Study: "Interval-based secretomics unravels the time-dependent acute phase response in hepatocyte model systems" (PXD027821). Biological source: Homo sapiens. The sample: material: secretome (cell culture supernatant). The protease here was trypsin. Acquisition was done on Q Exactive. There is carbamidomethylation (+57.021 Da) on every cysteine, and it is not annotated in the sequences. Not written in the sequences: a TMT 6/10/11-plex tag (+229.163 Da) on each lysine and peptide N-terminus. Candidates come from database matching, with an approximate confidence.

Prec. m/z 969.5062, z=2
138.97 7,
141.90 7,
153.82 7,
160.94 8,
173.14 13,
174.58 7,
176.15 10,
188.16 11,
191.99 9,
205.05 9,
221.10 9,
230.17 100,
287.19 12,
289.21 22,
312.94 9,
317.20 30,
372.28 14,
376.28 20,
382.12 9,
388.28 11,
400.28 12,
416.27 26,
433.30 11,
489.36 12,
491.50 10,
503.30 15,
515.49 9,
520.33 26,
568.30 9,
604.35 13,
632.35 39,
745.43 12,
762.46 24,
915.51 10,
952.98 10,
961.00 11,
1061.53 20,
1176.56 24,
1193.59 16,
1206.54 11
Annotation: 376.28 (y1 +K); 433.30 (y2 +G); 520.33 (y3 +S); 762.46 (y5 +EL); 1193.59 (y9); 317.20 (b1 +S); 416.27 (b2 +V); 503.30 (b3 +S); 632.35 (b4 +E); 745.43 (b5 +I); 1061.53 (b8 +NSD); 1176.56 (b9 +D); 289.21 (a1); 388.28 (a2); 604.35 (a4); 961.00 (precursor-NH3 2+); 230.17 (tag ion)
Candidate: SVSEINSDDELSGK
Estimated confidence: very strong
Competing matches: none close
Formula: C75[13C]8H138N18[15N]2O32; Theoretical neutral mass: 1936.9995 Da; Precursor error: -0.9 ppm; Backbone bonds with an ion: 10 of 13; Protein match: TATA element modulatory factor (TMF1, P82094); Organism: Homo sapiens; Precursor neutral mass: 1936.998 Da; Residues whose order the peaks leave open: N6-D8, E10-L11